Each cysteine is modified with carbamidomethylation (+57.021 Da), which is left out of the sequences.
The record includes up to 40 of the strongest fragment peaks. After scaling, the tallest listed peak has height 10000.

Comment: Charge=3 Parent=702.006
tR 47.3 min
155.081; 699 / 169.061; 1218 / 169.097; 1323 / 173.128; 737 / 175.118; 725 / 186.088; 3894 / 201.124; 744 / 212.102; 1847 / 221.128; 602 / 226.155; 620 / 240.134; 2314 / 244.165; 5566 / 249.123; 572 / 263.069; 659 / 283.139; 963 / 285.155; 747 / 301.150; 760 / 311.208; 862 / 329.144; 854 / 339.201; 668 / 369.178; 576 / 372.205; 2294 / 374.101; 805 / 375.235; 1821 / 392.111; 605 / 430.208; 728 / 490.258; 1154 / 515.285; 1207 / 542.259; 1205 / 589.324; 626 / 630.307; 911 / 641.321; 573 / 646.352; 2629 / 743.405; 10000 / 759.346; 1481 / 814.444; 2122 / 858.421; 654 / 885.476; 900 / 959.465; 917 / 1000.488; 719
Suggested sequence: GTAFAPAAVGSGSATVEDGVDPK
Estimated probability: 90%
Chemical formula: C90H142N24O34 | Calculated monoisotopic mass: 2103.0120 Da | Bond coverage: 6 of 22 | Protein's organism: Sordaria macrospora | Measured neutral mass: 2102.996 Da
Explained peaks: 244.165 y2, 515.285 y5, 630.307 y6, 759.346 y7, 858.421 y8, 959.465 y9, 226.155 y2-H2O, 212.102 b3-H2O, 430.208 b5-H2O, 240.134 APA internal, 301.150 VGSG internal, 339.201 PAAV internal, 369.178 GVDP internal

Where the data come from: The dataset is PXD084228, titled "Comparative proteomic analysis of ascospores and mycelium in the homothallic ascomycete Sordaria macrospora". The sample originates from Sordaria macrospora. Experimental condition: genotype: wild type; medium: SWG medium. The proteins were cleaved with trypsin. Note that the data were acquired on Q Exactive HF with HCD fragmentation.